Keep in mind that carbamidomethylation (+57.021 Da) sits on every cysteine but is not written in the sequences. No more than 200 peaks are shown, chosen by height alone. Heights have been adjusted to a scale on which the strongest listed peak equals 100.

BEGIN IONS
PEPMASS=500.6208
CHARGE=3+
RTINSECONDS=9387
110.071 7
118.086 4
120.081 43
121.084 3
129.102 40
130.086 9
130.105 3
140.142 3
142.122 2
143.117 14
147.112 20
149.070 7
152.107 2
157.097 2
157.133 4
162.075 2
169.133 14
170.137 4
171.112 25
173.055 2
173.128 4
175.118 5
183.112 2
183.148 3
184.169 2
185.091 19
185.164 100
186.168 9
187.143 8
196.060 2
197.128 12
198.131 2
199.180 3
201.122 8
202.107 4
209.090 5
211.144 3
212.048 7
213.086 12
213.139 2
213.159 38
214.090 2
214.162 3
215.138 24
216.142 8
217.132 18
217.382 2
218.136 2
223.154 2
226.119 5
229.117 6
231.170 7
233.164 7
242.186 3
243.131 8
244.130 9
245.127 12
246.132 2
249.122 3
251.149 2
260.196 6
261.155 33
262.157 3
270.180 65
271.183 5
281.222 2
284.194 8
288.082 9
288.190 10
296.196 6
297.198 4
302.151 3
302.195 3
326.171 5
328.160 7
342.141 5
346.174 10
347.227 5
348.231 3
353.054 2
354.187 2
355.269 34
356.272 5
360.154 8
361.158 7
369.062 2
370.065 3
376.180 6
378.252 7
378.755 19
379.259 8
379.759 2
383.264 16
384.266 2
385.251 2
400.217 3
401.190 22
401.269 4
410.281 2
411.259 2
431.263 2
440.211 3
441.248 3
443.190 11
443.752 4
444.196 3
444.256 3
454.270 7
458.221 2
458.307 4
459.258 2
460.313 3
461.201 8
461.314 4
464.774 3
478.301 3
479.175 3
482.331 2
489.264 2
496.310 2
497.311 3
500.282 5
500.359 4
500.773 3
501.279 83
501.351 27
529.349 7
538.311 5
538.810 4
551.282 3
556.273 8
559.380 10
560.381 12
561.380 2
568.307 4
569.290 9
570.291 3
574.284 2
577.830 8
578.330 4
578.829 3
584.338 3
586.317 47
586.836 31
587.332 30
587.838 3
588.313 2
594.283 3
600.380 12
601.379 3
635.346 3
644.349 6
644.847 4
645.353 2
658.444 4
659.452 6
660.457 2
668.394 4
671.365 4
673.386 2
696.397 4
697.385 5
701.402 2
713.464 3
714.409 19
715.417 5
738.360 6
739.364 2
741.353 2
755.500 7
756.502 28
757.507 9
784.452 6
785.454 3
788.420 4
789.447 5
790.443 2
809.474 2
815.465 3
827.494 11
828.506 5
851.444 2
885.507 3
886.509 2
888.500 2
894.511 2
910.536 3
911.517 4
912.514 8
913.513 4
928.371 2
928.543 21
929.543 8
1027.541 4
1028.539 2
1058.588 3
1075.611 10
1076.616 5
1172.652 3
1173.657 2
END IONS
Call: VIDPFTIKPLDNK, probability 99%
Modified residues: none
Monoisotopic mass: 1498.8395 Da
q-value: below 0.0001
From protein: Transketolase (tkta, E7F8S4)
Protein's organism: Danio rerio
Stretches of unproven order: V1-I2
Fragment annotation: 120.08 Imm-F, 121.08 Imm-F isotope, 129.10 y1-H2O, 130.09 y1-NH3, 130.11 y1-H2O isotope, 147.11 y1, 185.16 a2, 186.17 a2 isotope, 213.16 b2, 214.16 b2 isotope, 244.13 y2-NH3, 261.16 y2, 262.16 y2 isotope, 326.17 int(IDP), 346.17 int(PFT), 360.15 int(DPF), 376.18 y3, 440.21 int(PLDN), 459.26 int(PFTI), 461.20 int(DPFT), 464.77 y8++, 489.26 y4, 538.31 y9++, 538.81 y9++ isotope, 568.31 y5-H2O, 569.29 y5-NH3, 570.29 y5-NH3 isotope, 577.83 y10-H2O++, 578.33 y10-H2O++ isotope, 578.83 y10-H2O++ 2nd isotope, 586.32 y5, 586.84 y10++, 587.33 y10++ isotope, 587.84 y10++ 2nd isotope, 635.35 y11-H2O++, 644.35 y11++, 644.85 y11++ isotope, 645.35 y11++ 2nd isotope, 696.40 y6-H2O, 697.39 y6-NH3, 714.41 y6, 715.42 y6 isotope, 827.49 y7, 910.54 y8-H2O, 911.52 y8-NH3, 928.54 y8, 929.54 y8 isotope, 1058.59 y9-NH3, 1075.61 y9, 1076.62 y9 isotope

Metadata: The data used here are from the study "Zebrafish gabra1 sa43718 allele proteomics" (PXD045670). Species sampled: Danio rerio. Conditions of this sample: material: whole brain homogenate. Peptides were produced with trypsin as the protease. Note that the instrument was Q Exactive.